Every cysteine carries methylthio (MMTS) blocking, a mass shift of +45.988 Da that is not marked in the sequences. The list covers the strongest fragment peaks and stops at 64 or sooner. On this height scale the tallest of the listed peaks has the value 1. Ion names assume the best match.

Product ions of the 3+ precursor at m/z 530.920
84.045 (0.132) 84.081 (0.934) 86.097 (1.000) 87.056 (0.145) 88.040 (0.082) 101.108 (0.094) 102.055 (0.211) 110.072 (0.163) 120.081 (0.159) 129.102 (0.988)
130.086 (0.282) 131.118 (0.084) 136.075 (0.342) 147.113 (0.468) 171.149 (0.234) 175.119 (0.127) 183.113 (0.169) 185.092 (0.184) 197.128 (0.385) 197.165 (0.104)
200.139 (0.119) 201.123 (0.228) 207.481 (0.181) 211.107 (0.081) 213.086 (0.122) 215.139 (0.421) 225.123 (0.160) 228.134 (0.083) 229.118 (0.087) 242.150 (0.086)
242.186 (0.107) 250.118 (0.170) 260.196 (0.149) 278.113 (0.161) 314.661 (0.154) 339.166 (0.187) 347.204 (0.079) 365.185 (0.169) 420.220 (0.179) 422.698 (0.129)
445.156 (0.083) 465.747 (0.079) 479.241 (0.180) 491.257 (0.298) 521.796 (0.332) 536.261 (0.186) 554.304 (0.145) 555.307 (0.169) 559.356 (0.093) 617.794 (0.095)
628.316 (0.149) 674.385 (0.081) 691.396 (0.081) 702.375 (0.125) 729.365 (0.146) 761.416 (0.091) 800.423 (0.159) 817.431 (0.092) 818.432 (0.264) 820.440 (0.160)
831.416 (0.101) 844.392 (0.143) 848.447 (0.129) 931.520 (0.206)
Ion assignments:
175.119 → y1 +R
420.220 → y4 +STG
491.257 → y5 +A
628.316 → y6 +H
314.661 → y6²⁺
729.365 → y7 +T
365.185 → y7²⁺
844.392 → y8 +D
422.698 → y8²⁺
479.241 → y9²⁺ +L
536.261 → y10²⁺ +N
617.794 → y11²⁺ +Y
225.123 → b2-H2O
339.166 → b3-H2O
102.055 → a1
215.139 → a2
84.045 → immonium E-H2O
86.097 → immonium L/I
87.056 → immonium N
88.040 → immonium D
110.072 → immonium H
136.075 → immonium Y
First choice: ELNYNLDTHASTGR
Posterior probability: 99%
Elemental formula: C66H103N21O25; Monoisotopic mass: 1589.7434 Da; Intensity explained: 37%; Observed mass: 1589.738 Da
Likely also present: DPSSDLVATR, charge 2, m/z 530.77; its peaks: b2 213.086, y3 347.204, y5 559.356, y6 674.385, y7 761.416, y8 848.447

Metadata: Source organism: Mus musculus. Sample details: strain: TSGFP trophoblast stem cell line; material: trophoblast stem cells; genotype: Tbl1x-3xFlag overexpression; treatment: PD0325901; dose: 3 µM; extract: anti-FLAG co-immunoprecipitation of nuclear extract, on-bead digest; method: Q Exactive HF. Cleavage enzyme: trypsin. Fragmented by HCD.